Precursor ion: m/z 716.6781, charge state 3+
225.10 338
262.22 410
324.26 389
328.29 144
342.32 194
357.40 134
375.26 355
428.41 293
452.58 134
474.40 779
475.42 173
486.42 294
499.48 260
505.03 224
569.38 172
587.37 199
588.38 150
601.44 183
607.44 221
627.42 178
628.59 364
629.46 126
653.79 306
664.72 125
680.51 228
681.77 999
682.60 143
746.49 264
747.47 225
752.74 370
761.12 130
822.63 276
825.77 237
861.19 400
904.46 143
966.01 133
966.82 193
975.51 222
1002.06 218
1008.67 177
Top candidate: [+57.0215]-ASGDKETPPAEGEGHEAPIAK, 0.40; alternatively ASGDKE[+57.0215]TPPAEGEGHEAPIAK, 0.10; alternatively ASGD[+57.0215]KETPPAEGEGHEAPIAK, 0.10; alternatively ASGDK[+57.0215]ETPPAEGEGHEAPIAK, 0.05; alternatively something unlisted, 0.35
Localization is not certain.
Measured neutral mass: 2147.012 Da
Peak annotations for the leading candidate: 861.19 [b17^2+] | 752.74 [y15^2+] | 628.59 [y6] | 653.79 [y13^2+] | 428.41 [y4] | 822.63 [y8] | 746.49 [b7] | 499.48 [y5] | 825.77 [b16^2+] | 505.03 [y10^2+] | 627.42 [b6-H2O] | 1008.67 [y10] | 569.38 [y11^2+] | 966.01 [b19^2+] | 761.12 [b15^2+] | 629.46 [y6 iso1]

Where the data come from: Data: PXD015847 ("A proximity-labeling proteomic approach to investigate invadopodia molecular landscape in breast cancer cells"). The sample derives from Homo sapiens. Overnight 50 µM biotin labelling; avidin bead pulldown; SDS-PAGE stacking and in-gel trypsin digestion; nanoLC C18 (PepMap) separation; LTQ Orbitrap Velos, data-dependent top-10 CID in ion trap; MaxQuant label-free quantification. Experimental condition: strain: MDA-MB-231; material: cells; extract: avidin pulldown of biotinylated proteins. Proteins were cut into peptides with trypsin. Spectrometer: LTQ Orbitrap Velos. The fragment scans are low resolution (about ±0.5 m/z).